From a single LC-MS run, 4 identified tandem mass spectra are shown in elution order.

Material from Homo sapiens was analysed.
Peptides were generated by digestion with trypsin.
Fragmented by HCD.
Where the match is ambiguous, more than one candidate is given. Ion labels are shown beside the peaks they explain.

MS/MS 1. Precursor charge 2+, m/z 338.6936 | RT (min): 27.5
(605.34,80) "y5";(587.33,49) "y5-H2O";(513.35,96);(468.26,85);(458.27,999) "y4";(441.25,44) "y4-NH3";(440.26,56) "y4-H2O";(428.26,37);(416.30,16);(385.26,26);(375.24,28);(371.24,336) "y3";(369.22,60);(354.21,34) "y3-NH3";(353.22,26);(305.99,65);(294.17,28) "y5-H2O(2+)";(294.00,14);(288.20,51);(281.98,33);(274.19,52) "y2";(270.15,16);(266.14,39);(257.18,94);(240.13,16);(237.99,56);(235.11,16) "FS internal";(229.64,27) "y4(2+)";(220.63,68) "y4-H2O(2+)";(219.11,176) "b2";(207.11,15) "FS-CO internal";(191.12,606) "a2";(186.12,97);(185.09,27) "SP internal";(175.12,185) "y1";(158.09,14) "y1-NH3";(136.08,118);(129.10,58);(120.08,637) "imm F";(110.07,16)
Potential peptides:
- AFSPVR (confidence 99%)

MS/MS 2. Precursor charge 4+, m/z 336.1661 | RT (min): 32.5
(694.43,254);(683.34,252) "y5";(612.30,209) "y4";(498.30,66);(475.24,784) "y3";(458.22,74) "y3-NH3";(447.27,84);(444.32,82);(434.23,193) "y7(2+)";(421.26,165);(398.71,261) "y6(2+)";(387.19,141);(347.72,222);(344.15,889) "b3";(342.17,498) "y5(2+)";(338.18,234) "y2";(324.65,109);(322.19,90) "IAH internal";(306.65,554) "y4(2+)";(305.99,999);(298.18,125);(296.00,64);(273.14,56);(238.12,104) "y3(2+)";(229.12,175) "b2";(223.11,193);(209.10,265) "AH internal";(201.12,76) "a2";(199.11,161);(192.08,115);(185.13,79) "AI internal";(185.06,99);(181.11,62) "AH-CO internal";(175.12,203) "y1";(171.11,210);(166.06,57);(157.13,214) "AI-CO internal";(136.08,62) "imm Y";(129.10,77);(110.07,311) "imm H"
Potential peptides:
- LDDMAIAHHYR (confidence 99%)

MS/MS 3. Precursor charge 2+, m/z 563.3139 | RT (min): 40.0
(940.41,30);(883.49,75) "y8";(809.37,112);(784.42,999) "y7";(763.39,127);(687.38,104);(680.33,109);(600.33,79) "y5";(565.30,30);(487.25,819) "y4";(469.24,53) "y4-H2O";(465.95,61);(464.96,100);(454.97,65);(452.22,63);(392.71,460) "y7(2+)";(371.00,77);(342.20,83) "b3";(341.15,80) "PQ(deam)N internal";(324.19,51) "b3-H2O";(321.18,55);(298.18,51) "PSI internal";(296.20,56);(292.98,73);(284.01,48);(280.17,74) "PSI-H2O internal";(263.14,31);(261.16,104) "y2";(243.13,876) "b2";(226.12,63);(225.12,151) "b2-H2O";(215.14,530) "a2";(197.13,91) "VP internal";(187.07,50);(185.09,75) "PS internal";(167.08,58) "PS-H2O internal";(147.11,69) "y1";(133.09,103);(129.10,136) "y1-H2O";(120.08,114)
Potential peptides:
- ELVPSIPQ(deam)NK (confidence 85%)
- ELVPSIPQN(deam)K (confidence 10%)
The doubt is over which residue is modified.

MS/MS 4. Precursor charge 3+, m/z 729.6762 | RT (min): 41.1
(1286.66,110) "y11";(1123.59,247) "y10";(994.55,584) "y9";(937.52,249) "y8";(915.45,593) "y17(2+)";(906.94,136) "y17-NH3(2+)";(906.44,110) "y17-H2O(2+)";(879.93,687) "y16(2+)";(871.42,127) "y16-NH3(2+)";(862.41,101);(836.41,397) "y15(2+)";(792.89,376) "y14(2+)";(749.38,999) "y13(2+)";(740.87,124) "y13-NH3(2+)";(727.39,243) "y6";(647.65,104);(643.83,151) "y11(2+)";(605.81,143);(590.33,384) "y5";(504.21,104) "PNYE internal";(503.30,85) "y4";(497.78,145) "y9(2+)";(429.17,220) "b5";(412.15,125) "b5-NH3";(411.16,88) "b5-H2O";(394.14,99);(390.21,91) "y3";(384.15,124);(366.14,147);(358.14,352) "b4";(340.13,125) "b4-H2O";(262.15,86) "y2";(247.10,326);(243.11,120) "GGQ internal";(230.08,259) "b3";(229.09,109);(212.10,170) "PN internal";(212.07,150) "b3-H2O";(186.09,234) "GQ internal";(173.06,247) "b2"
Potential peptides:
- N(deam)GGQASSSPNYEGPLHSLQSR (confidence 99%)